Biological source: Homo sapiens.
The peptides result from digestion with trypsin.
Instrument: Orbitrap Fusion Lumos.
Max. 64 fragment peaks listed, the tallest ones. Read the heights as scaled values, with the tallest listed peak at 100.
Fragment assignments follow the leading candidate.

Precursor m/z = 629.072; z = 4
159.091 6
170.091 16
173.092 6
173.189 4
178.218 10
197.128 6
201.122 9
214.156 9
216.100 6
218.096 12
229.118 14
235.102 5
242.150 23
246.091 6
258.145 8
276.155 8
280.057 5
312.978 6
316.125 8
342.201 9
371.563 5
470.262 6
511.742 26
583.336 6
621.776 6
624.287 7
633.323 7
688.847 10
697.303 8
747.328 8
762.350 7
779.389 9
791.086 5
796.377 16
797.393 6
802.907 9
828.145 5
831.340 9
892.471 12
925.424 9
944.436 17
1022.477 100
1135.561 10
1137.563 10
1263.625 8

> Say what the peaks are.
276.155 y2+ +EK, 633.323 y5+ +KND, 762.350 y6+ +E, 925.424 y7+ +Y, 1022.477 y8+ +P, 511.742 y8++, 1135.561 y9+ +I, 1263.625 y10+ +Q, 688.847 y11++ +L, 802.907 y13++ +DL, 246.091 b2+ +NM, 697.303 b7+, 796.377 b8+ +V, 1137.563 b11+ +LDL, 258.145 y2-H2O+, 218.096 a2+, 201.122 internal-LD-CO, 214.156 internal-LQ-CO, 229.118 internal-LD, 242.150 internal-LQ, 342.201 internal-LDL, 470.262 internal-DLLQ, 747.328 internal-PYEKND

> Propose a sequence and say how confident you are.
1) NMGAHSVVLDLLQIPYEKNDEK, confident

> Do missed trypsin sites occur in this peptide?
The count is 1, after K18.

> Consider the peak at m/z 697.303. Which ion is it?
m/z 697.303: b7+, the first 7 residues (NMGAHSV), charge 1+.

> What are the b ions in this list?
b2, b7, b8 and b11.

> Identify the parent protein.
Inositol 1,4,5-trisphosphate-gated calcium channel ITPR2 (ITPR2, Q14571), residues 1209 to 1230.